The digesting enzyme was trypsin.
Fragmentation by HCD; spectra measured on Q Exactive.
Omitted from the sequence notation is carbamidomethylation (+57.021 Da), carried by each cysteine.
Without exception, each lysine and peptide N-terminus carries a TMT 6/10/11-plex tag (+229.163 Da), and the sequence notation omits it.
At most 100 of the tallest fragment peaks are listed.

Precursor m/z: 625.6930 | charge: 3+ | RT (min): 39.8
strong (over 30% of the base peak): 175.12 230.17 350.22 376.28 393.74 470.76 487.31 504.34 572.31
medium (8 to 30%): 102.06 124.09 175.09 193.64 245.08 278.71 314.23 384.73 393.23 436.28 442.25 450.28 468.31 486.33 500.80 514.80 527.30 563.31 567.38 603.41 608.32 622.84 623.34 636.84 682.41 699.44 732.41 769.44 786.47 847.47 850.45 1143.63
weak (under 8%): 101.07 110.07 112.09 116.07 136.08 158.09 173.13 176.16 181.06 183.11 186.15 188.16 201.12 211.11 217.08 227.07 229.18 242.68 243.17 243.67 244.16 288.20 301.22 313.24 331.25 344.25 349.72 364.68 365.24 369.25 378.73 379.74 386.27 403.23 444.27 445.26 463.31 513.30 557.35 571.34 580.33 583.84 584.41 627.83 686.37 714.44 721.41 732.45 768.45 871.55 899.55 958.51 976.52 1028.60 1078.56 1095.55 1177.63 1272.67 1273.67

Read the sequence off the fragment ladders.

For precursor m/z 625.6930 and charge 3+: neutral mass 1874.057 Da.

The y series is read from the C-terminus and starts from water plus a proton (19.018):
y1 376.28: +357.26 = K(+229.16)
y2 504.34: +128.06 = Q
y3 603.41: +99.07 = V
y4 732.45: +129.04 = E
y5 847.47: +115.02 = D
y6 976.52: +129.05 = E
Taking the last y ion from MH+ leaves 898.54 = an open gap

Reading the b ions from the N-terminus, with a proton (1.007) as the start:
b1 386.27: +385.26 = R with the terminal +229.16
b3 584.41: +198.14 = possibly V + V
b4 699.44: +115.03 = D
b5 786.47: +87.03 = S
b6 899.55: +113.08 = L/I
b7 1028.60: +129.05 = E
b8 1143.63: +115.03 = D
b9 1272.67: +129.04 = E
Between the last b ion and the whole peptide (MH+ - H2O): 584.38 = an open gap

Together the steps give R[198.14 Da]DSLEDEVQK, with each open stretch written as its mass. L stands for leucine or isoleucine, which have the same mass.

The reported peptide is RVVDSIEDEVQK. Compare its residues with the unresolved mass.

198.14: VV, 198.137 by calculation
Peptide mass: 1874.051 Da (calculated).

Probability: 0.99
Peak assignments:
- immonium Q, 101.07
- immonium E, 102.06
- immonium R-17, 112.09
- SI-28 internal, 173.13
- SI-18 internal, 183.11
- b_1^2, 193.64
- SI internal, 201.12
- ED-28 internal, 217.08
- ED-18 internal, 227.07
- whole tag, 230.17
- b_2^2, 243.17
- y_2-17^2, 244.16
- ED internal, 245.08
- b_4^2, 350.22
- y_1, 376.28
- b_5-18^2, 384.73
- b_1, 386.27
- b_5^2, 393.74
- b_6^2, 450.28
- b_2-17, 468.31
- y_2-18, 486.33
- y_2-17, 487.31
- y_2, 504.34
- b_7^2, 514.80
- b_8-18^2, 563.31
- b_3-17, 567.38
- b_8^2, 572.31
- b_3, 584.41
- y_3, 603.41
- b_9-18^2, 627.83
- b_9^2, 636.84
- b_4-17, 682.41
- b_10^2, 686.37
- b_4, 699.44
- y_4-18, 714.44
- y_4, 732.45
- b_5-17, 769.44
- b_5, 786.47
- y_5, 847.47
- b_6, 899.55
- y_6-18, 958.51
- y_6, 976.52
- b_7, 1028.60
- b_8, 1143.63
- b_9, 1272.67
- b_9+i, 1273.67